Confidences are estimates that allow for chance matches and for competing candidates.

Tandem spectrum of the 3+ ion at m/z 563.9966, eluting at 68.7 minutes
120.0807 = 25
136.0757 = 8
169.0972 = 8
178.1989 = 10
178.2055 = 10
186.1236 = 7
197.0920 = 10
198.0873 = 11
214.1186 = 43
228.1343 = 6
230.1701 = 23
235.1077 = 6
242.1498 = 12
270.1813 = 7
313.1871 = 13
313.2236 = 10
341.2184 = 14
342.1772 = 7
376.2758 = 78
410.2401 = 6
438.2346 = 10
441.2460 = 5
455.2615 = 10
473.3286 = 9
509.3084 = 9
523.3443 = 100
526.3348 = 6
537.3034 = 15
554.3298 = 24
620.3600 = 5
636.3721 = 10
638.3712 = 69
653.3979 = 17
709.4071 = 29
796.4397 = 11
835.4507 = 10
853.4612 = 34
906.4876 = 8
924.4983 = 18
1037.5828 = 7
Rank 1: VNVAGLVLAGSADFK[TMT6plex]
Certainty: near certain
Modified residues: a TMT 6/10/11-plex tag on K15
Calculated mass: 1688.9664 Da
Precursor error: +0.9 ppm
Explained intensity: 85%
Bonds covered: 12 of 14
Source protein: Eukaryotic peptide chain release factor subunit 1 (Etf1, Q8BWY3)
Organism: Mus musculus
Order taken from the database: V1-N2, A4-G5
Annotated peaks: 376.2758 (y1), 523.3443 (y2), 638.3712 (y3), 709.4071 (y4), 796.4397 (y5), 853.4612 (y6), 924.4983 (y7), 1037.5828 (y8), 214.1186 (b2), 313.1871 (b3), 441.2460 (b5), 554.3298 (b6), 653.3979 (b7), 620.3600 (y3-H2O), 835.4507 (y6-H2O), 906.4876 (y7-H2O), 197.0920 (b2-NH3), 537.3034 (b6-NH3), 636.3721 (b7-NH3), 186.1236 (a2), 526.3348 (a6), 228.1343 (internal VAG), 242.1498 (internal AGL), 270.1813 (internal GLV), 341.2184 (internal VAGL), 342.1772 (internal NVAG), 120.0807 (F immonium), 230.1701 (whole tag)

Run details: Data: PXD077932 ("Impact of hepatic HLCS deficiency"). The specimen is from Mus musculus. Recorded for this sample: run type: fraction series; material: liver; genotype: Hlcs floxed; time: 24 h fasted; tmt mix: eGFP-injected control and iCre-injected Hlcs liver knockout; fraction: 8. The proteins had been digested by trypsin. Tandem mass spectra were obtained on Orbitrap Fusion Lumos by means of HCD fragmentation.